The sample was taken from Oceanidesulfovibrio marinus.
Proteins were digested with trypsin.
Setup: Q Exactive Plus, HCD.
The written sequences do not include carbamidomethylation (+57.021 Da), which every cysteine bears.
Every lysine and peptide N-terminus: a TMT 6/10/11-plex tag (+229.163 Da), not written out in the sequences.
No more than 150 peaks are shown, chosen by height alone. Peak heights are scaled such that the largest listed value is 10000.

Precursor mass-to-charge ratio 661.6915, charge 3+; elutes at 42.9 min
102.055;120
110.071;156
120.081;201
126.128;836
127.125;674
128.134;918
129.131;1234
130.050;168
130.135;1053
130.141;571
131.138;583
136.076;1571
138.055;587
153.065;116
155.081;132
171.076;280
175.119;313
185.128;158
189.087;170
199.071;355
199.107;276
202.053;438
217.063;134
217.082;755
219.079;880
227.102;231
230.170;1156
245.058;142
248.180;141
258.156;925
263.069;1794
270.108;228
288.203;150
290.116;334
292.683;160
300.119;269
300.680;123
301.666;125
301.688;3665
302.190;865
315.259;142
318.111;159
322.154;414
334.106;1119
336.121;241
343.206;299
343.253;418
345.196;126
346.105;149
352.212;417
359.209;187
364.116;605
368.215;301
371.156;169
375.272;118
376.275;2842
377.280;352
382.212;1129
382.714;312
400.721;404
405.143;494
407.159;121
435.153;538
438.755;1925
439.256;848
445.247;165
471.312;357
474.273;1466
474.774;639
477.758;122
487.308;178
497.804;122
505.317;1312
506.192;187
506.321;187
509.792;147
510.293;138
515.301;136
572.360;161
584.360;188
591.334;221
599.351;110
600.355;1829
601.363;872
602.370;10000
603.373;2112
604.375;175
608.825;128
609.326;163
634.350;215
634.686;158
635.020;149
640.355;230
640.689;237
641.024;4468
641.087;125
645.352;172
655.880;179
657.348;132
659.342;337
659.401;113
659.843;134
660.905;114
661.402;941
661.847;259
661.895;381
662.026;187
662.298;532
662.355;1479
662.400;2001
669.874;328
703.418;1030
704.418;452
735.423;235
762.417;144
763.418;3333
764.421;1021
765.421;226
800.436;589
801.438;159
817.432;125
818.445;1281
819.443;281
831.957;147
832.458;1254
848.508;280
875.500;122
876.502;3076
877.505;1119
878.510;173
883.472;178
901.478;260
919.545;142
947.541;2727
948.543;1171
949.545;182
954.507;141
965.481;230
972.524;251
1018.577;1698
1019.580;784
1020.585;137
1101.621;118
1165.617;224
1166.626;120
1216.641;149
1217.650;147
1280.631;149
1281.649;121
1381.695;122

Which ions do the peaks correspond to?
602.37 [y_3], 301.69 [y_3^2], 763.42 [b_4], 876.50 [b_5], 376.28 [y_1], 947.54 [b_6], 603.37 [y_3+i], 600.36 [b_3], 263.07 [int. M[Oxidation]D], 1018.58 [b_7], 136.08 [imm. Y], 505.32 [y_2], 818.45 [y_5], 129.13 [tag reporter], 948.54 [b_6+i], 230.17 [whole tag], 334.11 [int. AM[Oxidation]D], 877.51 [b_5+i], 130.14 [tag reporter], 703.42 [y_4], 764.42 [b_4+i], 128.13 [tag reporter], 219.08 [int. AM[Oxidation]], 601.36 [b_3+i], 302.19 [y_3^2+i], 126.13 [tag reporter], 1019.58 [b_7+i], 217.08 [int. DT], 127.13 [tag reporter], 364.12 [int. M[Oxidation]DT], 800.44 [y_5-H2O], 131.14 [tag reporter], 130.14 [tag reporter], 435.15 [int. AM[Oxidation]DT], 405.14 [int. AAM[Oxidation]D], 704.42 [y_4+i], 343.25 [b_1], 352.21 [y_4^2], 400.72 [y_5-H2O^2], 471.31 [b_2], 199.07 [int. DT-H2O], 377.28 [y_1+i], 290.12 [int. AAM[Oxidation]], 343.21 [y_4-H2O^2], 819.44 [y_5+i], 848.51 [a_5], 199.11 [int. TP], 901.48 [y_6-CH4SO], 972.52 [y_7-CH4SO], 640.69 [p-CH4SO^3+i], 735.42 [a_4], 227.10 [int. PE], 640.36 [p-CH4SO^3], 965.48 [y_6], 765.42 [b_4+2i], 1165.62 [b_8], 584.36 [y_3-H2O], 506.32 [y_2+i], 949.55 [b_6+2i], 487.31 [y_2-H2O], 604.38 [y_3+2i], 878.51 [b_5+2i], 189.09 [int. DT-CO], 572.36 [a_3], 292.68 [y_3-H2O^2], 801.44 [y_5-H2O+i], 185.13 [int. LA], 1216.64 [b_9-CH4SO], 346.11 [int. M[Oxidation]DT-H2O], 1280.63 [b_9], 1217.65 [b_9-CH4SO+i], 919.55 [a_6], 315.26 [a_1], 1020.59 [b_7+2i], 1381.70 [b_10], 1166.63 [b_8+i], 102.06 [imm. E]

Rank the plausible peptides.
1) IQEYLAAM[Oxidation]DTPEK | secure

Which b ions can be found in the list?
b1, b2, b3, b4, b5, b6, b7, b8, b9 and b10.

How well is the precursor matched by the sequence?
Calculation gives m/z 661.6885, hence an error of +4.6 ppm.

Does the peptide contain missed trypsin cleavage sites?
None were missed.